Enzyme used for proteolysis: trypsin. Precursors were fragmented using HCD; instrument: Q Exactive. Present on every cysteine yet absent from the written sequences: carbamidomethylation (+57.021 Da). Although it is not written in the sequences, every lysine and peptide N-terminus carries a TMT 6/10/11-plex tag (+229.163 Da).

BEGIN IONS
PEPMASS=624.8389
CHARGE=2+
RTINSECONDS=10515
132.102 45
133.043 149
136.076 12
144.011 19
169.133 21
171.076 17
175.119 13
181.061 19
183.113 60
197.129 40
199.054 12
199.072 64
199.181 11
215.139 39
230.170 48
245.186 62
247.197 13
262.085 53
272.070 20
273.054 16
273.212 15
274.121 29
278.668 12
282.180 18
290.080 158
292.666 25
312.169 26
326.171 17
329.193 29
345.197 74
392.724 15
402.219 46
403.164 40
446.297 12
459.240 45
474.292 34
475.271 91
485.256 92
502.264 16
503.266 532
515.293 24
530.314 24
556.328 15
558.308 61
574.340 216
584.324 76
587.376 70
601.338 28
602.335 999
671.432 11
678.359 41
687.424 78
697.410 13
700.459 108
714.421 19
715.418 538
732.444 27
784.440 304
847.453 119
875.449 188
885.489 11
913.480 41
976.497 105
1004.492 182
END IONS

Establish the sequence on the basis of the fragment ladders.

For the precursor at m/z 624.8389 in charge state 2+, the neutral mass is 1247.663 Da.

Reading from the C-terminal end, the y series starts at water plus a proton (19.018):
y1 132.102: +113.084 = L/I
y2 245.186: +113.084 = L/I
y? 847.453: +602.267 = an unassigned stretch
Remaining mass between the last y ion and MH+: 401.22 = a mass that would fit D + G, after taking off the terminal +229.16

Here is the b series, read from the N-terminus and starting from a proton (1.007):
b1 345.197: +344.190 = D with the terminal +229.16
b2 402.219: +57.022 = G
b3 503.266: +101.047 = T
b4 602.335: +99.069 = V
b5 715.418: +113.083 = L/I
b6 875.449: +160.031 = C(+57.02)
b7 1004.492: +129.043 = E
The whole peptide (MH+ - H2O) lies 226.17 above the last b ion, matching a gap consistent with L/I + L/I

The spectrum is assigned to DGTVLCELI, calculated mass 1247.663 Da. Note that the steps do not separate L from I.

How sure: near certain
Peak identities:
- b4, 602.335
- b5, 715.418
- b3, 503.266
- a4, 574.340
- b6, 875.449
- b7, 1004.492
- int(CE), 290.080
- immonium C(cam), 133.043
- y7, 847.453
- a7, 976.497
- b3-H2O, 485.256
- a3, 475.271
- a5, 687.424
- b4-H2O, 584.324
- b1, 345.197
- y2, 245.186
- int(CE-CO), 262.085
- whole tag, 230.170
- b2, 402.219
- y1, 132.102
- int(LCE), 403.164
- int(LC), 274.121
- int(CE-H2O), 272.070
- b5-H2O, 697.410